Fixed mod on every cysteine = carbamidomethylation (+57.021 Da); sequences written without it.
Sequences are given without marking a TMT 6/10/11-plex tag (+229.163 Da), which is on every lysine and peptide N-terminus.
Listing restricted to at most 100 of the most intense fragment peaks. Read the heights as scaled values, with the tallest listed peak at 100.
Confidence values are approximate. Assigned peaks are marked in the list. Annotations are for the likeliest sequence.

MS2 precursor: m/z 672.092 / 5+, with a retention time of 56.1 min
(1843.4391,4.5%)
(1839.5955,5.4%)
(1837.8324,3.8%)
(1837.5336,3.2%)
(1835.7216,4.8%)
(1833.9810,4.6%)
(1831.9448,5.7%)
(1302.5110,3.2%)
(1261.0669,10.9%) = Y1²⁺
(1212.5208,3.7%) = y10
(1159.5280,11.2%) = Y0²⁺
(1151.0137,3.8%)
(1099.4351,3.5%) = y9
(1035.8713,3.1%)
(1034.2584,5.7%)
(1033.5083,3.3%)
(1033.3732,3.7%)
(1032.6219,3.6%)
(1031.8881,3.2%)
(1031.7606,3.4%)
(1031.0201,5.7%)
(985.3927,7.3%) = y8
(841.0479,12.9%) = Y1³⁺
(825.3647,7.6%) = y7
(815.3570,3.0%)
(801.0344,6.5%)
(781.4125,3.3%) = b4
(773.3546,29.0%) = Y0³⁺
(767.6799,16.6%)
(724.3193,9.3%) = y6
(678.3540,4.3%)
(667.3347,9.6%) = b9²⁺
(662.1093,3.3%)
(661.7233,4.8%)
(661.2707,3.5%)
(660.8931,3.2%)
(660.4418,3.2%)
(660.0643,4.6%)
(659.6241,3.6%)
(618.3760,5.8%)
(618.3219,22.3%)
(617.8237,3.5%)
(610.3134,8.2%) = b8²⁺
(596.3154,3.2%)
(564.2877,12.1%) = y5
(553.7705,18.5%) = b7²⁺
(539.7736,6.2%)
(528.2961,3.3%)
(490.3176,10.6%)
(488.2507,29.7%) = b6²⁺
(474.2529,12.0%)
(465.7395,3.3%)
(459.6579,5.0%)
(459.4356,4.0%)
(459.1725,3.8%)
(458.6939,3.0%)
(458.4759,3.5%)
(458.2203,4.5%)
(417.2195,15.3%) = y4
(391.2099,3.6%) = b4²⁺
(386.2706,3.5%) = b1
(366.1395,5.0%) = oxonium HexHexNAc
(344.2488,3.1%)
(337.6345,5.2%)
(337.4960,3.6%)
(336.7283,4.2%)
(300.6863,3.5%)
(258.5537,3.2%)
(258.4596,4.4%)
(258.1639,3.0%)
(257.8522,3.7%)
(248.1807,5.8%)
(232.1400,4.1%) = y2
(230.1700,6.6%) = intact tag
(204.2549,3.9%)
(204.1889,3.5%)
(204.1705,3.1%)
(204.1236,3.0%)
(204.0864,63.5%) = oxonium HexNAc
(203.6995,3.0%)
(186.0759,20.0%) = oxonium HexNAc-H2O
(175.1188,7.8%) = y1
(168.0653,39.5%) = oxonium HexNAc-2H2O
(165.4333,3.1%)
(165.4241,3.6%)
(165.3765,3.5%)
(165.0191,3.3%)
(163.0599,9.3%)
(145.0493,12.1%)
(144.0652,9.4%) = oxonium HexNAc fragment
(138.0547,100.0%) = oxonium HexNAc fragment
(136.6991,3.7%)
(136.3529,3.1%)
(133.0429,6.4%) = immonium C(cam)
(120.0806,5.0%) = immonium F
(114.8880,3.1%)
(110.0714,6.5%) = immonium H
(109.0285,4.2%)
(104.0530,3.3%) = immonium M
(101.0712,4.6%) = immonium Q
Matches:
- RHEEGHMLNCTCFGQGR, glycosylated (about 1038 Da of glycan, composition uncertain) [probable]
Measured neutral mass: 3355.424 Da

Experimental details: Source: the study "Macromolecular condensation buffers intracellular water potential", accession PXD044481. The sample was sourced from Mus musculus. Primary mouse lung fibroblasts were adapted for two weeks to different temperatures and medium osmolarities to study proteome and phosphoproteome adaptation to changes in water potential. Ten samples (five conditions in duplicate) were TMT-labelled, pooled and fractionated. Lysis in urea, Lys-C/trypsin digestion, TMT10plex labelling, pooled, basic pH reverse-phase fractionation into 18 fractions, nanoLC-MS/MS on Q Exactive Plus, data-dependent acquisition. Sample details: material: primary lung fibroblasts; tmt channels: control, hypoosmotic, hyperosmotic, low temperature, high temperature (duplicates) mixed in one run. Digestion: trypsin. These are HCD spectra.